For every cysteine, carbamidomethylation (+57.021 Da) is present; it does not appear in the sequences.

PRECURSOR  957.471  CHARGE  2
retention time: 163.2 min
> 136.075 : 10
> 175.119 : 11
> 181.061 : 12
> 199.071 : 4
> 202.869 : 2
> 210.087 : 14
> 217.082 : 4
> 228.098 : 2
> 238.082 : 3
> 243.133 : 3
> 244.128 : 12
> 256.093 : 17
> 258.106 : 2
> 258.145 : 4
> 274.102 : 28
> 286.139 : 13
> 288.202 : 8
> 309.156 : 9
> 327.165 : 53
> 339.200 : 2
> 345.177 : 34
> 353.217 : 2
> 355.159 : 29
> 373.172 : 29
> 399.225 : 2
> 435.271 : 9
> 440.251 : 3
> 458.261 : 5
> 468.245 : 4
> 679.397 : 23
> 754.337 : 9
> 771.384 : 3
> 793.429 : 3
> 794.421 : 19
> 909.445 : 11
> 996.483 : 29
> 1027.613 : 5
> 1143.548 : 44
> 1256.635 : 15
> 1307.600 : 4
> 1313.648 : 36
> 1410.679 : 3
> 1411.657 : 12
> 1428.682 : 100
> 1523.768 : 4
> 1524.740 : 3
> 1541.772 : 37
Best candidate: ESGVIN(+0.98)GLFSDDMLFLR
Probability: 0.99
Modifications: deamidation on N6; Chemical formula: C85H132N20O28S; Calculated monoisotopic mass: 1912.9241 Da; Bond coverage: 14 of 16; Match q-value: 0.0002; Taxon: Mus musculus; Observed mass: 1912.927 Da
Annotated peaks: 175.119 -> y(1), 199.071 -> b(2)-18, 217.082 -> b(2), 244.128 -> internal SGV, 256.093 -> b(3)-18, 274.102 -> b(3), 286.139 -> internal IN(+0.98)G, 288.202 -> y(2), 345.177 -> a(4), 355.159 -> b(4)-18, 373.172 -> b(4), 399.225 -> internal IN(+0.98)GL, 435.271 -> y(3), 468.245 -> b(5)-18, 679.397 -> y(5), 771.384 -> b(8), 794.421 -> y(6), 909.445 -> y(7), 996.483 -> y(8), 1143.548 -> y(9), 1256.635 -> y(10), 1313.648 -> y(11), 1410.679 -> y(12)-18, 1411.657 -> y(12)-17, 1428.682 -> y(12), 1523.768 -> y(13)-18, 1524.740 -> y(13)-17, 1541.772 -> y(13)

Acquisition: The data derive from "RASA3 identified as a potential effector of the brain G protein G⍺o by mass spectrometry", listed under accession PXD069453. Material from Mus musculus was analysed. Sample conditions: material: whole brain lysate immunoprecipitate; treatment: control IgG IP; extract: gel plug in-gel tryptic digest. Protein cleavage by trypsin. The experiment used Q Exactive Plus as its mass spectrometer.